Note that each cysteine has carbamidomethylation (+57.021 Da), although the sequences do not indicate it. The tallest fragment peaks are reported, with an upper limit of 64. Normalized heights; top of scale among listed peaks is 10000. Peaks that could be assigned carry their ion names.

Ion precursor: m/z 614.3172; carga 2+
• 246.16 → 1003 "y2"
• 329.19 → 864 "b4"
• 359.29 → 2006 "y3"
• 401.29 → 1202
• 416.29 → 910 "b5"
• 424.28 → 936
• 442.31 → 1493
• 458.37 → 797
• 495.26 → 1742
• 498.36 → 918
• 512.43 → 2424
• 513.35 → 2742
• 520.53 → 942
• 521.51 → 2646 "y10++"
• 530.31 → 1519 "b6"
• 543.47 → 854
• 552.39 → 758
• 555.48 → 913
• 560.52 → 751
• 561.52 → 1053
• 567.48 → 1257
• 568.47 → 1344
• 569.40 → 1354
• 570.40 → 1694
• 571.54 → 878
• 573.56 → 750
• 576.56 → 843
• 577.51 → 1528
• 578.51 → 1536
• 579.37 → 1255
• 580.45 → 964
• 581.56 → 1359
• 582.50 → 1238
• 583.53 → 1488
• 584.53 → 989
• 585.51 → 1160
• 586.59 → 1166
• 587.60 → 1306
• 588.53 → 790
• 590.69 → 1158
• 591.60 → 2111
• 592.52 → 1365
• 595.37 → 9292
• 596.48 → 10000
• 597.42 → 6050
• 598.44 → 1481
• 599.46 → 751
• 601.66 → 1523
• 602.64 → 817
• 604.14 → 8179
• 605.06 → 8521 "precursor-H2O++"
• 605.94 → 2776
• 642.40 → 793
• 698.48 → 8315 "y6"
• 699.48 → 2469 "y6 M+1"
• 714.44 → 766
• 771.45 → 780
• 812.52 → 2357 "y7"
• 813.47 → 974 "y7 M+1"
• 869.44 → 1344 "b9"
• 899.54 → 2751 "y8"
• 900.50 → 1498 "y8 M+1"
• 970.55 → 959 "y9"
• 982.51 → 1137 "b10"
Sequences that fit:
1. GEAASNPEIIAR: secure, 99%
Modified residues: none
Precursor error: -4.6 ppm
Matched intensity: 31%
Bonds covered: 7 of 11

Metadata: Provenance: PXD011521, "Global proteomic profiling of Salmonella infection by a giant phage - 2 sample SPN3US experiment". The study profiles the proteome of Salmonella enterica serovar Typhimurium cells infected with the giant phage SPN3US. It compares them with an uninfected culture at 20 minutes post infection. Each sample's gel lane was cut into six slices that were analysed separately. The proteins underwent trypsin digestion. Acquired on LTQ Orbitrap Velos. Expect fragment mass errors of up to 0.5 m/z.